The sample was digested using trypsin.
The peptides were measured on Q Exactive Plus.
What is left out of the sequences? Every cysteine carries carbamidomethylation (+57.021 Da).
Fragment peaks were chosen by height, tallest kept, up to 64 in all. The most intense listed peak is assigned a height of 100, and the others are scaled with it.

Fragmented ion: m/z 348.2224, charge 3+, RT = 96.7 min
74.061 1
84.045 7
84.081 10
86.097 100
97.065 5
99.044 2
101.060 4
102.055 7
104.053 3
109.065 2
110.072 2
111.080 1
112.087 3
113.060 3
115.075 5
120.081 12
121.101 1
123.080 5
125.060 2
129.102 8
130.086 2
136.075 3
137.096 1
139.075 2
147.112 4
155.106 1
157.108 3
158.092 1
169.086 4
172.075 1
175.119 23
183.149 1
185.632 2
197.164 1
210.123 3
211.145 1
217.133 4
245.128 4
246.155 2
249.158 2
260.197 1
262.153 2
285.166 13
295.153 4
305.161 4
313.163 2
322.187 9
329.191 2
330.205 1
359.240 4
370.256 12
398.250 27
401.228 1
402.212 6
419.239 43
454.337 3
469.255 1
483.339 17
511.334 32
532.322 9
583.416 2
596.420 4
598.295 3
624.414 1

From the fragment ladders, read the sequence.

For precursor m/z 348.2224 and charge 3+: neutral mass 1041.645 Da.

y ions, from the C-terminus, starting at water plus a proton (19.018):
y1 175.119: +156.101 = R
y2 322.187: +147.068 = F
y3 419.239: +97.052 = P
y4 532.322: +113.083 = L/I
The whole peptide (MH+) lies 510.33 above the last y ion, matching a stretch that the mass alone does not identify

b series, read from the N-terminus, starting from a proton (1.007):
b2 285.166: +284.159 = a mass that would fit Q + R
b3 398.250: +113.084 = L/I
b4 511.334: +113.084 = L/I
b5 624.414: +113.080 = L/I
Delta (MH+ - H2O - last b): 400.23 = a stretch that the mass alone does not identify

Partial sequence: [284.159 Da]LLLPFR. Mass does not tell L from I, so L stands for either.

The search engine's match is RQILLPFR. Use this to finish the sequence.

RQ accounts for the 284.159 gap (calc. 284.160).
Total: 1041.645 Da calculated, 1041.645 Da from the precursor.

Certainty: 0.99
What each peak is: 175.12 y_1, 322.19 y_2, 419.24 y_3, 210.12 y_3 2+, 532.32 y_4, 285.17 b_2, 398.25 b_3, 511.33 b_4, 624.41 b_5, 157.11 y_1-H2O, 158.09 y_1-NH3, 305.16 y_2-NH3, 401.23 y_3-H2O, 402.21 y_3-NH3, 370.26 a_3, 483.34 a_4, 596.42 a_5, 183.15 internal LP-CO, 211.15 internal LP, 217.13 internal PF-CO, 245.13 internal PF, 84.05 immonium Q-NH3, 86.10 immonium L/I, 112.09 immonium R-NH3, 120.08 immonium F